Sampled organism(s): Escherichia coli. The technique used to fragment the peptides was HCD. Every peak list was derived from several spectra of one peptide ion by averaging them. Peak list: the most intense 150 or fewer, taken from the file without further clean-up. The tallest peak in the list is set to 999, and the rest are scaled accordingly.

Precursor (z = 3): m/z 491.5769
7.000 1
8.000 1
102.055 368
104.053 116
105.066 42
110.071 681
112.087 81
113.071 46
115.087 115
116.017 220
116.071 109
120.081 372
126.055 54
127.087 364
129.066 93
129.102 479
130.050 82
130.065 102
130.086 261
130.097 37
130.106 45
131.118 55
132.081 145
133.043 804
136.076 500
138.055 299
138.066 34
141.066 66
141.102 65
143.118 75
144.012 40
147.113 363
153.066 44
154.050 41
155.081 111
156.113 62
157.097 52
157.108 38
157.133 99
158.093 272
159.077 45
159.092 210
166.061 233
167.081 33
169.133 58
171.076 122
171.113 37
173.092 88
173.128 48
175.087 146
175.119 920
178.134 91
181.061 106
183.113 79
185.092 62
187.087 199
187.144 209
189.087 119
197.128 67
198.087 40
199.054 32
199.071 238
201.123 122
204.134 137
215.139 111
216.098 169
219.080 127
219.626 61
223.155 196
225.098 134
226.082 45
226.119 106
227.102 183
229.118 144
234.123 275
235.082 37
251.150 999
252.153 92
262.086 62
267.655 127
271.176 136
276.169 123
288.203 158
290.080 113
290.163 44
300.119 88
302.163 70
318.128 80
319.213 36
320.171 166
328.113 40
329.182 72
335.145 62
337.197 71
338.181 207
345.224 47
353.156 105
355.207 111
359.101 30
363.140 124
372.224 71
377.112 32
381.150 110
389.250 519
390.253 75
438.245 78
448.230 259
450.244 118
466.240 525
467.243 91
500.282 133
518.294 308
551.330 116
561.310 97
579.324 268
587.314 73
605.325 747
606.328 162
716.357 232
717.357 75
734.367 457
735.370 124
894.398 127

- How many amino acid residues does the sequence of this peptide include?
  A total of 12 residues.

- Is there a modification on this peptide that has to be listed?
  Yes, this peptide carries carbamidomethylation on C6.

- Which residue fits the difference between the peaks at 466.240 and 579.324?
  The interval measures 113.084 and matches leucine or isoleucine (L/I), residue mass 113.084.

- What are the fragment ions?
  175.119 -> y1 +R, 288.203 -> y2 +L, 389.250 -> y3 +T, 518.294 -> y4 +E, 605.325 -> y5 +S, 734.367 -> y6 +E, 894.398 -> y7 +C[+57.0215], 251.150 -> b2 +LH, 338.181 -> b3 +S, 466.240 -> b4 +Q, 579.324 -> b5 +L, 290.163 -> b5++, 157.108 -> y1-H2O, 158.093 -> y1-NH3, 271.176 -> y2-NH3, 372.224 -> y3-NH3, 500.282 -> y4-H2O, 587.314 -> y5-H2O, 716.357 -> y6-H2O, 320.171 -> b3-H2O, 448.230 -> b4-H2O, 561.310 -> b5-H2O, 223.155 -> a2, 438.245 -> a4, 551.330 -> a5, 187.144 -> internal TL-CO, 197.128 -> internal TL-H2O, 198.087 -> internal SQ-H2O, 215.139 -> internal TL, 216.098 -> internal SQ, 225.098 -> internal HS, 262.086 -> internal C[+57.0215]E-CO, 290.080 -> internal C[+57.0215]E, 300.119 -> internal SET-H2O, 318.128 -> internal SET, 329.182 -> internal SQL, 335.145 -> internal HSQ-H2O, 353.156 -> internal HSQ, 359.101 -> internal C[+57.0215]ES-H2O, 377.112 -> internal C[+57.0215]ES, 102.055 -> imm E, 110.071 -> imm H, 112.087 -> imm R-NH3, 133.043 -> imm C(cam), 252.153 -> b2 isotope, 390.253 -> y3 isotope, 467.243 -> b4 isotope, 606.328 -> y5 isotope, 717.357 -> y6-H2O isotope, 735.370 -> y6 isotope

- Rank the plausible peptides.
  LHSQLC[+57.0215]ESETLR - 99%

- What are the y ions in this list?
  y1, y2, y3, y4, y5, y6 and y7.